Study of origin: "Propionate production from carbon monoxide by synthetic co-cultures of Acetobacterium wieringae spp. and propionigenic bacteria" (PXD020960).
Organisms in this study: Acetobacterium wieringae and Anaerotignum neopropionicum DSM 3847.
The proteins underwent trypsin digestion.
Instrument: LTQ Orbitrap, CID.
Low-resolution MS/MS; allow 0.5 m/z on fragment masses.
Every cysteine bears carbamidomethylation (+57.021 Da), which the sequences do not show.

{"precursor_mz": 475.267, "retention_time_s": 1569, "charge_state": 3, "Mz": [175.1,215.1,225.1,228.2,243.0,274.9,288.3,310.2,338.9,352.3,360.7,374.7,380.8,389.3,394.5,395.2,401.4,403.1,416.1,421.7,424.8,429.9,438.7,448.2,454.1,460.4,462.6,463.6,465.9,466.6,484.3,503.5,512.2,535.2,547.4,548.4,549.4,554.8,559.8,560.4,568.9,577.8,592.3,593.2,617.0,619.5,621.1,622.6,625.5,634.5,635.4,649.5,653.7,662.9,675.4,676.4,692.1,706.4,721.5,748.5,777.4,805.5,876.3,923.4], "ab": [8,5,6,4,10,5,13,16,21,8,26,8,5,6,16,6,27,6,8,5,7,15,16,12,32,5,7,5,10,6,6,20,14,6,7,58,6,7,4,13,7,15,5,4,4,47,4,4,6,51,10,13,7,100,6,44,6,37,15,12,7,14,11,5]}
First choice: VGLGHGNLGAM[Oxidation]LLR (confidence 0.70) / VGIGHGNLGAM[Oxidation]LLR (confidence 0.30)
Precursor neutral mass: 1422.779 Da
Fragment matches under the best match: 288.3 y(2)+, 338.9 y(6)++, 374.7 b(8)++, 394.5 b(9)-H2O++, 401.4 y(3)+, 429.9 b(10)-H2O++, 438.7 b(10)++, 503.5 b(11)-H2O++ or b(6)-H2O+, 512.2 b(11)++, 548.4 y(4)+, 577.8 y(11)++, 619.5 y(5)+, 634.5 y(12)++, 662.9 y(13)++, 676.4 y(6)+, 748.5 b(8)+, 805.5 b(9)+